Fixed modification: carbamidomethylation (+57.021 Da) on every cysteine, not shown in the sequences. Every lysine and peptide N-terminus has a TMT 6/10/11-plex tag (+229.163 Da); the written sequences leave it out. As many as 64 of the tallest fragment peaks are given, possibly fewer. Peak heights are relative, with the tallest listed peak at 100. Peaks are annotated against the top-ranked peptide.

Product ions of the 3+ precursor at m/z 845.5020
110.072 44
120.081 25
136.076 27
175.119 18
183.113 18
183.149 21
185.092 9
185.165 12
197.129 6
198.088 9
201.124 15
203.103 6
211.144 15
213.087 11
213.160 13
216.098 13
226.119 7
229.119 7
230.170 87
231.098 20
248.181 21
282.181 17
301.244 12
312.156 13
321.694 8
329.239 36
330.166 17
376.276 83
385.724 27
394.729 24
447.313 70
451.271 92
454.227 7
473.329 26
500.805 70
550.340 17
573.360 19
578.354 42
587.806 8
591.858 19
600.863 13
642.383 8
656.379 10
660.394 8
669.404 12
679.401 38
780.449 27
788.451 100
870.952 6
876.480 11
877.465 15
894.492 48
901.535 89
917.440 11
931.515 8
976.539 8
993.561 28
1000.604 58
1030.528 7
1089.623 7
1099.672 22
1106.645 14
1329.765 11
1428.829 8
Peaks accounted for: 120.081 imm. F, 183.113 internal VT-H2O, 185.092 internal TT-H2O, 185.165 internal LV-CO, 198.088 internal SQ-H2O, 201.124 internal VT, 203.103 internal TT, 213.087 internal TE-H2O, 213.160 internal LV, 216.098 internal SQ, 229.119 internal EV, 230.170 cleaved tag, 231.098 internal TE, 301.244 a1, 312.156 internal VTE-H2O, 329.239 b1, 330.166 internal VTE, 376.276 y1, 447.313 y2, 573.360 b3, 578.354 y3, 642.383 b4-H2O, 660.394 b4, 679.401 y4, 780.449 y5, 788.451 b5, 876.480 y6-H2O, 877.465 y6-NH3, 894.492 y6, 901.535 b6, 976.539 y7-NH3, 993.561 y7, 1000.604 b7, 1089.623 y8-NH3, 1099.672 b8, 1106.645 y8, 1329.765 b10, 1428.829 b11
Match: VPFSQLVVTEVLVNTTMAK (90%)
Modifications: only the fixed ones | Chemical formula: C110[13C]8H198N24[15N]2O32S | Precursor mass error: +9.7 ppm | Bond coverage: 16 of 18 | Species: Synechococcus elongatus | Order not shown by the fragments: P2-F3, T9-E10

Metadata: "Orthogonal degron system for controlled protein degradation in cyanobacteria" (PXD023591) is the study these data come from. The sample comes from Synechococcus elongatus PCC 7942 = FACHB-805. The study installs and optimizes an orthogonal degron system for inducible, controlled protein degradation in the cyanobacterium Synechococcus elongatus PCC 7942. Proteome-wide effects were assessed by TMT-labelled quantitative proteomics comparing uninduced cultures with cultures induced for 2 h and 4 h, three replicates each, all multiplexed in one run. The digesting enzyme was trypsin.